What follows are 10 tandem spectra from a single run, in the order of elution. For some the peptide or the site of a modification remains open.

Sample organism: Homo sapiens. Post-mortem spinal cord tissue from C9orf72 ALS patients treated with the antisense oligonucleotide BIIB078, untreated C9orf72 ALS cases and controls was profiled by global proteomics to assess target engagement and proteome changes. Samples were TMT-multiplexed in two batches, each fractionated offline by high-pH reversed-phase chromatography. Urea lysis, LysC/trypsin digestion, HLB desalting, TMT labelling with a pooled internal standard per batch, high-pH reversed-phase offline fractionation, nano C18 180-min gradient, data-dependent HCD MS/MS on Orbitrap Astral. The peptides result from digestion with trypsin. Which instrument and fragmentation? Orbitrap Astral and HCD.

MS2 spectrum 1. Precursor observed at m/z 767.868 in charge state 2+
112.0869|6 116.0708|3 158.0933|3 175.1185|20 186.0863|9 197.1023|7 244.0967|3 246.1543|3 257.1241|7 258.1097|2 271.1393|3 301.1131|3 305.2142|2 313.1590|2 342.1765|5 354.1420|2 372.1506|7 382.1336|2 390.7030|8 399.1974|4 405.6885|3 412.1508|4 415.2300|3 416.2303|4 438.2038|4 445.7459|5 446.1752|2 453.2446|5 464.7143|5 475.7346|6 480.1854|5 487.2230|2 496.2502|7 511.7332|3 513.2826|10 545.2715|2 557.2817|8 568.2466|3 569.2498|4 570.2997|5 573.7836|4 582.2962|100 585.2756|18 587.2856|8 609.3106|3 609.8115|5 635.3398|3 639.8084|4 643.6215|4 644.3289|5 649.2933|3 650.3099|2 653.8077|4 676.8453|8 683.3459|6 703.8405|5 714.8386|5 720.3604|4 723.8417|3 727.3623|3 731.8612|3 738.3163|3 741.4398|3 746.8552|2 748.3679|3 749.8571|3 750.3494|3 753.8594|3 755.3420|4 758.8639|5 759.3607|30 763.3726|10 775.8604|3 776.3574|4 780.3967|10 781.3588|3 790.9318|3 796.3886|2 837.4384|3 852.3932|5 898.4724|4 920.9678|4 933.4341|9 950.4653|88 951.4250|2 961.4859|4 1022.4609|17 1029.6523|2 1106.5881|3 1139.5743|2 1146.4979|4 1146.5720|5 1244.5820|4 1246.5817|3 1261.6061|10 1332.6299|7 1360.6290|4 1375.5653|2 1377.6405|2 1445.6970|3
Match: no peptide assigned

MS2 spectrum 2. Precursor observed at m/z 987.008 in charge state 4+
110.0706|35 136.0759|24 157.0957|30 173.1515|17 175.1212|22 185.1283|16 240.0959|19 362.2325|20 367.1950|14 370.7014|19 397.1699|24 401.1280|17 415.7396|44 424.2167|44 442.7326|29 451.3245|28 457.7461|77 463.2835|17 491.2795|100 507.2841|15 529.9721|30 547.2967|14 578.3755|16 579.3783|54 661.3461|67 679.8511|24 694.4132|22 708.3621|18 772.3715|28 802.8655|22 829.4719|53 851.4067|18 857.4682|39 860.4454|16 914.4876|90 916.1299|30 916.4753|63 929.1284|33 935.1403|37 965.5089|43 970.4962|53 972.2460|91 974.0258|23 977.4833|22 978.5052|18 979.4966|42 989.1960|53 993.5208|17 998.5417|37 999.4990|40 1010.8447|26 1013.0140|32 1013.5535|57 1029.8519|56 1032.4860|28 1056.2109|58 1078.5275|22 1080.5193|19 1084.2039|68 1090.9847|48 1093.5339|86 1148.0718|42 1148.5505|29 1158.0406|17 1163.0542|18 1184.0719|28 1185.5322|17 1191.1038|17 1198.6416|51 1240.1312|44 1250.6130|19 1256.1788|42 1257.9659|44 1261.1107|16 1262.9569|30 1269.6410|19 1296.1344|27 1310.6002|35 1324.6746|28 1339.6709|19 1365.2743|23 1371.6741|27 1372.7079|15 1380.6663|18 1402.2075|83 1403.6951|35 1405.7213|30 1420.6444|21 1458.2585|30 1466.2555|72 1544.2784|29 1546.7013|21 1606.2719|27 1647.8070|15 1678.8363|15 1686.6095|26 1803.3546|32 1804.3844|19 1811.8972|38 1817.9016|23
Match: no confident match

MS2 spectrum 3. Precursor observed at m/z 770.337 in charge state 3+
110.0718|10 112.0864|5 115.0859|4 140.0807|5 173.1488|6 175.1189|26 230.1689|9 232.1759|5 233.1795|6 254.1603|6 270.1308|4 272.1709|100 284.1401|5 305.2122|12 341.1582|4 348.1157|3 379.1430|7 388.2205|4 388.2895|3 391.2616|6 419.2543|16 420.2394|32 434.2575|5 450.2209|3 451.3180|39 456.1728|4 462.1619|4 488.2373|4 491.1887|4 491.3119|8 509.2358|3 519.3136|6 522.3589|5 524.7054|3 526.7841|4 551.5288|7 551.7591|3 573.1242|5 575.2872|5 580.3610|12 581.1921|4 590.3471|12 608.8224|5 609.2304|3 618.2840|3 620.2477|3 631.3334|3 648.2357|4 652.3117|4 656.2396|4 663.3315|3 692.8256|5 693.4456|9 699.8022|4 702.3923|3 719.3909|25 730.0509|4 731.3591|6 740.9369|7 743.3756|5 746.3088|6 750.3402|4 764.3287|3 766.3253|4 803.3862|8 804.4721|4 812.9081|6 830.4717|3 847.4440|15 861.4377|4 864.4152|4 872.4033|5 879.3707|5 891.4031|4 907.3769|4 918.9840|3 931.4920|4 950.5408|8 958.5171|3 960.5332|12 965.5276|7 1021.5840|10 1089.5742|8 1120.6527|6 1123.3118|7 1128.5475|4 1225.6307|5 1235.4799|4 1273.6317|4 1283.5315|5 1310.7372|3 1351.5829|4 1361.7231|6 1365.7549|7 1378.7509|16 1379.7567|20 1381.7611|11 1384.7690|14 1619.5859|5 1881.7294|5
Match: (tmtpro)-NPDGDSHGPWC(cam)YTMDPR
Match confidence: 50%
Other candidates: none
Annotated peaks: 110.0718 = H immonium; 112.0864 = R-NH3 immonium; 175.1189 = y1; 254.1603 = y2-H2O; 272.1709 = y2; 305.2122 = intact tag; 341.1582 = int(GPW); 391.2616 = a1; 419.2543 = b1; 631.3334 = b3; 764.3287 = b11 2+; 803.3862 = b5; 872.4033 = b6-H2O

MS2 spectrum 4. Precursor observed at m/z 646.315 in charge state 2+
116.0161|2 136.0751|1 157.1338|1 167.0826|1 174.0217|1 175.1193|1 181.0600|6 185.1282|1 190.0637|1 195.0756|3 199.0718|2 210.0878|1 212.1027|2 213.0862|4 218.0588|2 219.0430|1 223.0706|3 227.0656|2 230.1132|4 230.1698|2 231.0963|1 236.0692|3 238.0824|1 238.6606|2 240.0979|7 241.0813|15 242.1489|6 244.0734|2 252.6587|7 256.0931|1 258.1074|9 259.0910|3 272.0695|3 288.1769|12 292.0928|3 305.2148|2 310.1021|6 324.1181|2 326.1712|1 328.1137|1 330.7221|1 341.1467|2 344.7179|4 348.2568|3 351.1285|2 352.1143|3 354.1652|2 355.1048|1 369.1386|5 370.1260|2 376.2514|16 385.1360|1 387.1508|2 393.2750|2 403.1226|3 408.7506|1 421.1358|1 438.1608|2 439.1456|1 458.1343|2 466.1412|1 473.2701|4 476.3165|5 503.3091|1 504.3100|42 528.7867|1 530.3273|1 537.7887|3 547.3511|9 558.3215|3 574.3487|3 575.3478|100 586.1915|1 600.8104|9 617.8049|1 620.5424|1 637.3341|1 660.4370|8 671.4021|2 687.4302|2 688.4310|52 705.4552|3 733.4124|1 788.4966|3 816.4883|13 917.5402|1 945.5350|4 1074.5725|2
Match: unknown

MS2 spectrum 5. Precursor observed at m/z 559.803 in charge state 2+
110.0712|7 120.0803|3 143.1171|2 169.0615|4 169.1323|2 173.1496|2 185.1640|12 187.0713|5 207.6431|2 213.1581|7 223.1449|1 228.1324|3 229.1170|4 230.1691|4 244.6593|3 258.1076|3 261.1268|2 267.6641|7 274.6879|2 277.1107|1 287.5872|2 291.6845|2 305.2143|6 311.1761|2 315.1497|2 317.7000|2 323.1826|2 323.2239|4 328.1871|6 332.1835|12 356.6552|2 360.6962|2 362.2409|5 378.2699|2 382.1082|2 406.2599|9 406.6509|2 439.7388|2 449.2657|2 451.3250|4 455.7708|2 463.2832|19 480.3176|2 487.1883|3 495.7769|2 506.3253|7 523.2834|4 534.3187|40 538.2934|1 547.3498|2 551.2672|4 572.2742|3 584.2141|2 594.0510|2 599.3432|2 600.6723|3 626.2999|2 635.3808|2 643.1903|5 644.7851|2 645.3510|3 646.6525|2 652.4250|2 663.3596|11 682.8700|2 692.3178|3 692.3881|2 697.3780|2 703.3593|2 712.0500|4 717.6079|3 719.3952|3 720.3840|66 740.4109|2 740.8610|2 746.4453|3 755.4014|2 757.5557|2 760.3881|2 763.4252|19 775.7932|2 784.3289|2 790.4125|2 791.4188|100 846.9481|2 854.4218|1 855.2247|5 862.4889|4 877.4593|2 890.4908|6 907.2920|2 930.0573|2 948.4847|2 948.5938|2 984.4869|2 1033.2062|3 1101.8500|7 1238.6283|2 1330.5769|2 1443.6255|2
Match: no confident match

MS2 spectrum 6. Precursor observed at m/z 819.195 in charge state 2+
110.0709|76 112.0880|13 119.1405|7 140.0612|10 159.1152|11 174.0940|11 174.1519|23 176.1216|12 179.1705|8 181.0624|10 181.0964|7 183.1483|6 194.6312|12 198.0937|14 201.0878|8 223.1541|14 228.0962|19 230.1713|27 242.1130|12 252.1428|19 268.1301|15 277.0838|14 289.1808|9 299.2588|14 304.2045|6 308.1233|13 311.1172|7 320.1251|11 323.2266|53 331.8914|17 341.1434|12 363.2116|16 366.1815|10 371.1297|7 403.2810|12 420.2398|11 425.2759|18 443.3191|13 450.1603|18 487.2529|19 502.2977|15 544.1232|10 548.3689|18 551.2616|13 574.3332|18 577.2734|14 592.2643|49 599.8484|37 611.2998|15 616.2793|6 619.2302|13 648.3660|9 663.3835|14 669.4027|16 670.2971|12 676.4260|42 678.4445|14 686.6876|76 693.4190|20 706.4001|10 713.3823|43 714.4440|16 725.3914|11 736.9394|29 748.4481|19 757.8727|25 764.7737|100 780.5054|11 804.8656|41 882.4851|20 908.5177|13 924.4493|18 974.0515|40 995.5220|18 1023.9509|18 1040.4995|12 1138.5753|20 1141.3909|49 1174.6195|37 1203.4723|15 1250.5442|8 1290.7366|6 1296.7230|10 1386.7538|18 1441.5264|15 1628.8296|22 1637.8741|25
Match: no confident match

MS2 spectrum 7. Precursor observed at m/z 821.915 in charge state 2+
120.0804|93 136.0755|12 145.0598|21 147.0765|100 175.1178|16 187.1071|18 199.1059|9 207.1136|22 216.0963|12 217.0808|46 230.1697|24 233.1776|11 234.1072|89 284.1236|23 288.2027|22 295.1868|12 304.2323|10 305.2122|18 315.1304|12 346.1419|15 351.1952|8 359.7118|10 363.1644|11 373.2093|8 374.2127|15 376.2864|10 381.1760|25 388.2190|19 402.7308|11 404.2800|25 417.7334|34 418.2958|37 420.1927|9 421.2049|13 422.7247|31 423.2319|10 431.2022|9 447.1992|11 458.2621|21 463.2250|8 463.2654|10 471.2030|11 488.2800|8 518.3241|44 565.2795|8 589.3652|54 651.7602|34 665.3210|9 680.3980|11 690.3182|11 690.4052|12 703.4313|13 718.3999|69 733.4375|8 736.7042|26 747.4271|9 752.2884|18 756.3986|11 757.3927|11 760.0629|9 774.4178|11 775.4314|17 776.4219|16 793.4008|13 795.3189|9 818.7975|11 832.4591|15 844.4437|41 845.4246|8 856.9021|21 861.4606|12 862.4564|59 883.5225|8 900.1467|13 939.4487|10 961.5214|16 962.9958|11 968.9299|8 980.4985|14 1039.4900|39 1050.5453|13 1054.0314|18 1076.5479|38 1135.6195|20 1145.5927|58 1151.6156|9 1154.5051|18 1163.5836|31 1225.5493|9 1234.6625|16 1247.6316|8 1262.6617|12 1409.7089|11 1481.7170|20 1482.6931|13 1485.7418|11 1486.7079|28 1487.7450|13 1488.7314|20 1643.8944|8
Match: none found

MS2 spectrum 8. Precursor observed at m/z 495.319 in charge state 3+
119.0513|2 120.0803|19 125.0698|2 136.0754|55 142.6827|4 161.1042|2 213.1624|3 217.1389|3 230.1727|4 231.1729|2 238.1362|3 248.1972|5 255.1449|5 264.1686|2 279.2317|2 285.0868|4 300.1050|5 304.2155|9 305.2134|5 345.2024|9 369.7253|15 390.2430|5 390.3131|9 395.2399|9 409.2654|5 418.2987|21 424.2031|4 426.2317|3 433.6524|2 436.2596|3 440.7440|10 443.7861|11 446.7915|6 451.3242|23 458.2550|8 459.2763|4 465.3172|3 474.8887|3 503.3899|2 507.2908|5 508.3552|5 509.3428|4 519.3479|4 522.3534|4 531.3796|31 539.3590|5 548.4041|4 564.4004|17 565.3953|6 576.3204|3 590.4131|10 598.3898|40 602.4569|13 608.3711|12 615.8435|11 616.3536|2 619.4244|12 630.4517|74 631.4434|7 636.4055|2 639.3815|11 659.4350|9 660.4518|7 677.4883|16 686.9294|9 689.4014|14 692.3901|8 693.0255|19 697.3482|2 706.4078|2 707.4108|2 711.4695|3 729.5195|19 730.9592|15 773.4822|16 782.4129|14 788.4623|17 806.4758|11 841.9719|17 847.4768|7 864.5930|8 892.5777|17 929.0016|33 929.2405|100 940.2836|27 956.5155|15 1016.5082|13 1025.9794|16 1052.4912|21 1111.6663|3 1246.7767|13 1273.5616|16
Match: (tmtpro)-LLQNLFK(tmtpro)
Match confidence: 45%
Other candidates: (tmtpro)-LIQNLFK(tmtpro) 45%
Annotated peaks for the first candidate: 120.0803 = F immonium; 305.2134 = intact tag; 418.2987 = b1; 451.3242 = y1; 503.3899 = a2; 531.3796 = b2; 598.3898 = y2; 631.4434 = a3; 659.4350 = b3; 711.4695 = y3; 773.4822 = b4

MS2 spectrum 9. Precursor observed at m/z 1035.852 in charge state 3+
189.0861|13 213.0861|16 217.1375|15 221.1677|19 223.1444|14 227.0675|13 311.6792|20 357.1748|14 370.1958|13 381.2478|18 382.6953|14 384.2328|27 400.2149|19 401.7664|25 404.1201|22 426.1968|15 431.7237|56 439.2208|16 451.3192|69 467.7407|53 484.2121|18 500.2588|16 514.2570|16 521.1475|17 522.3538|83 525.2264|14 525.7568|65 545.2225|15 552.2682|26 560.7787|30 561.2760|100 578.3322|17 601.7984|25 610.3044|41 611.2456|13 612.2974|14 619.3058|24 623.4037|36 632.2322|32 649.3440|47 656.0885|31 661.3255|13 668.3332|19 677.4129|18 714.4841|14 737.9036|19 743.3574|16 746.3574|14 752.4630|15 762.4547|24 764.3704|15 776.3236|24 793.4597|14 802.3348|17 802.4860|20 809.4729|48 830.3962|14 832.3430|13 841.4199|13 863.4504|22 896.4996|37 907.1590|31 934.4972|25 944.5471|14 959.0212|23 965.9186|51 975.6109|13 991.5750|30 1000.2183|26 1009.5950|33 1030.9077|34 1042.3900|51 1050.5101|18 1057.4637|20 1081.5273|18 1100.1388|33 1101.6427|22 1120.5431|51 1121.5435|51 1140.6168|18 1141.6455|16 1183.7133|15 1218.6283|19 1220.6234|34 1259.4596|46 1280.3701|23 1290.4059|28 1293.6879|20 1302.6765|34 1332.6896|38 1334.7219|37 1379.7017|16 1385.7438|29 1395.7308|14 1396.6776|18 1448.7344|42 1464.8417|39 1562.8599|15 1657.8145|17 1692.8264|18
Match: no confident match

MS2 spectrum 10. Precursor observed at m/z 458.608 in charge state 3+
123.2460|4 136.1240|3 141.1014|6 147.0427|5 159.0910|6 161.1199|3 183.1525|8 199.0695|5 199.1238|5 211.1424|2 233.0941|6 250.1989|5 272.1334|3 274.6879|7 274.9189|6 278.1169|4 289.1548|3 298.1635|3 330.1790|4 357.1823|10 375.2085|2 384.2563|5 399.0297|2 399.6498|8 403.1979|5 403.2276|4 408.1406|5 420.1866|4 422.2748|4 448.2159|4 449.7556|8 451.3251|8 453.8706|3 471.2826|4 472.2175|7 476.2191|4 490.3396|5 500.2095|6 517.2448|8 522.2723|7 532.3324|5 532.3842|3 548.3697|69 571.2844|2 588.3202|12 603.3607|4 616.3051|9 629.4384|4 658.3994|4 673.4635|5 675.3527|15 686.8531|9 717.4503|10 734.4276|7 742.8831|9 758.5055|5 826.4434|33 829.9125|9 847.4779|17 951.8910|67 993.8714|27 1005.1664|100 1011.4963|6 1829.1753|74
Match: no reliable match